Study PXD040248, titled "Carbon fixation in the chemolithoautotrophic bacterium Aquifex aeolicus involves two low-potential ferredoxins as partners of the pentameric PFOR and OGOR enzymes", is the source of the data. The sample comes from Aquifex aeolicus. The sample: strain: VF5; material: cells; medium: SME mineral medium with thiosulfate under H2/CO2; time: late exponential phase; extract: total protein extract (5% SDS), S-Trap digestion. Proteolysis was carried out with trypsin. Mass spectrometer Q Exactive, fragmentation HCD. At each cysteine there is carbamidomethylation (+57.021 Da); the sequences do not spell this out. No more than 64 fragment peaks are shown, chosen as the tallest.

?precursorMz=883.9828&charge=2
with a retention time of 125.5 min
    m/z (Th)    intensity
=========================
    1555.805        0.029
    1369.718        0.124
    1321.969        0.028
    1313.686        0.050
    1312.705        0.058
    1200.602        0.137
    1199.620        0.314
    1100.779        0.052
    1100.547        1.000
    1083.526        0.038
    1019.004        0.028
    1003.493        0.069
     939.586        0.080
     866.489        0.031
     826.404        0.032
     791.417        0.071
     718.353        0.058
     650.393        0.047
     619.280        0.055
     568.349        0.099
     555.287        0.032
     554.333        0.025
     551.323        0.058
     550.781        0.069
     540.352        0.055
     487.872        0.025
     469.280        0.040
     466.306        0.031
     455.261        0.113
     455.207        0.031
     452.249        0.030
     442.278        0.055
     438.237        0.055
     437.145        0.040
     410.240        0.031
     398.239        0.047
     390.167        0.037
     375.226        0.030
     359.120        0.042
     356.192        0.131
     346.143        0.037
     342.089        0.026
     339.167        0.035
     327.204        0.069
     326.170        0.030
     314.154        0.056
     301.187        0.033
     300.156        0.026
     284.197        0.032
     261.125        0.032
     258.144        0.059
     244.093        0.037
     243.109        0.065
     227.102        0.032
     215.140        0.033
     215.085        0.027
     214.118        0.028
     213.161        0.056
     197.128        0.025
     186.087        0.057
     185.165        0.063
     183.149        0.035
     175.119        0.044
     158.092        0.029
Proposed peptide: LVNAGIVPPDLNQNFR (confident, 99%)
Mods: none
Monoisotopic mass: 1765.9475 Da
Mass error: +2.0 ppm
Share of listed intensity explained: 65%
Backbone bonds with an ion: 9 of 15
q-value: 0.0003
Organism: Aquifex aeolicus
Neutral mass: 1765.951 Da
Termini: one end was not made by the enzyme
Annotation:
ion	m/z
y(1)-17	158.09
y(1)	175.12
a(2)	185.17
internal NA	186.09
internal VP	197.13
b(2)	213.16
internal VN	214.12
internal NQ	243.11
internal PDL	326.17
b(3)	327.20
internal LNQ	356.19
b(4)	398.24
b(5)-17	438.24
b(5)	455.26
a(6)	540.35
y(9)^2	550.78
b(6)-17	551.32
b(6)	568.35
b(7)-17	650.39
y(6)	791.42
y(8)	1003.49
y(9)-17	1083.53
y(9)	1100.55
y(10)	1199.62
y(11)	1312.71
y(12)	1369.72